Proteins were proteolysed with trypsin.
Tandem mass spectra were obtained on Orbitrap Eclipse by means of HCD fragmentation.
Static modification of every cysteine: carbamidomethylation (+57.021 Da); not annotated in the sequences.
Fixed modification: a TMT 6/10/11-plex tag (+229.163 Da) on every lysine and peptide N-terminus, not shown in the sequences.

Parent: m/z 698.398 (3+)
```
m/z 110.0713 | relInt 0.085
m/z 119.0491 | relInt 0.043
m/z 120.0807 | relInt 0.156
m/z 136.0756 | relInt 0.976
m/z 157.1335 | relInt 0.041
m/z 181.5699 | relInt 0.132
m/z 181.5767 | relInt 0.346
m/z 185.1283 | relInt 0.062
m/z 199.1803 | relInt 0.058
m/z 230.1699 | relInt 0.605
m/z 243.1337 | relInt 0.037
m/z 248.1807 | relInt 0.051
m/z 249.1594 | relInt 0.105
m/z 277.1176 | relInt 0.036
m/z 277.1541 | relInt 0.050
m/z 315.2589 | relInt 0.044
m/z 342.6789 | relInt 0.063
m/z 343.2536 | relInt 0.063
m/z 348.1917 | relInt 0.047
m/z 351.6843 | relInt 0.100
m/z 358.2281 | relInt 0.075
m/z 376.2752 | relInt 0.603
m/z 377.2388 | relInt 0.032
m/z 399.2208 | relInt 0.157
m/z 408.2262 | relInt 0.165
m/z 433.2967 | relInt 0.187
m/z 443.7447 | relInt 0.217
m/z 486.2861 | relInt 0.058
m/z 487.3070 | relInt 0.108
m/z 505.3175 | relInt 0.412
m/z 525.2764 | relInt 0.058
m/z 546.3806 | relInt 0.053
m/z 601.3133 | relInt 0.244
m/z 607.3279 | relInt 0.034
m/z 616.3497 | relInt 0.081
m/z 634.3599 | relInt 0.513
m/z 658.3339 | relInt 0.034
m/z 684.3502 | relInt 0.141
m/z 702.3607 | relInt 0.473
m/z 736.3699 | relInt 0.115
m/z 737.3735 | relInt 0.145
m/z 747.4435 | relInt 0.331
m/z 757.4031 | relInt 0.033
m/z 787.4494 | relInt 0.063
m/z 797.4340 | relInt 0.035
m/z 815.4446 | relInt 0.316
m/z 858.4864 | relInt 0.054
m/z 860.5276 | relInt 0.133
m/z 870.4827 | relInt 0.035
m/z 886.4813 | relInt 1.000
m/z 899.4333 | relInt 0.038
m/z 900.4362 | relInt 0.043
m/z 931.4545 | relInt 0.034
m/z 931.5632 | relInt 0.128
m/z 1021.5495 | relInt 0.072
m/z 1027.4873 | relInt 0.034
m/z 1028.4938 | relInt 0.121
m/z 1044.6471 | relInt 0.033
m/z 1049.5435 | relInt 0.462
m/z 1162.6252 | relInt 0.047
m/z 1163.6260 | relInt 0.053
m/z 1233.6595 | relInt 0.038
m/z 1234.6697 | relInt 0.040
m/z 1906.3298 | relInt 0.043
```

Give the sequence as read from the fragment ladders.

The precursor's neutral mass is 2092.172 Da, given m/z 698.398 and charge 3+.

Reading the y ions from the C-terminus, with water plus a proton (19.018) as the start:
y1 376.2752: +357.2574 = K(+229.16)
y2 505.3175: +129.0423 = E
y3 634.3599: +129.0424 = E
y4 747.4435: +113.0836 = L/I
y5 860.5276: +113.0841 = L/I
y6 931.5632: +71.0356 = A
y7 1044.6471: +113.0839 = L/I
Gap between the last y ion and the whole peptide (MH+): 1048.53 = an unread stretch

The b ladder begins at 1.007 (a proton) and is read from the N-terminus:
b1 358.2281: +357.2208 = Q with the terminal +229.16
b? 486.2861: +128.0580 = a gap that may be Q, or A + G (this step gives no order)
b? 601.3133: +115.0272 = D
b? 702.3607: +101.0474 = T
b? 815.4446: +113.0839 = L/I
b? 886.4813: +71.0367 = A
b? 1049.5435: +163.0622 = Y
b? 1162.6252: +113.0817 = L/I
b? 1233.6595: +71.0343 = A

That gives Q[128.0580]DTLAYLALLEEK; these steps do not settle the rest. Any L could be I.

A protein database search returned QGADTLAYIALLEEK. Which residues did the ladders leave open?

128.0580 = GA (calculated 128.059)
Its calculated mass is 2092.182 Da, and the precursor gives 2092.172.

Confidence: very high
Annotated peaks: 886.4813 b7 | 136.0756 imm. Y | 230.1699 cleaved tag | 376.2752 y1 | 634.3599 y3 | 702.3607 b5 | 1049.5435 b8 | 505.3175 y2 | 747.4435 y4 | 815.4446 b6 | 601.3133 b4 | 684.3502 b5-H2O | 860.5276 y5 | 931.5632 y6 | 487.3070 y2-H2O | 249.1594 int YI-CO | 616.3497 y3-H2O | 358.2281 b1 | 1021.5495 a8 | 787.4494 a6 | 185.1283 int LA | 486.2861 b3 | 858.4864 a7 | 1163.6260 b9 13C | 277.1541 int YI | 348.1917 int LAY | 1162.6252 b9 | 157.1335 int LA-CO | 1234.6697 b10 13C | 1233.6595 b10 | 243.1337 int LE | 797.4340 b6-H2O | 1044.6471 y7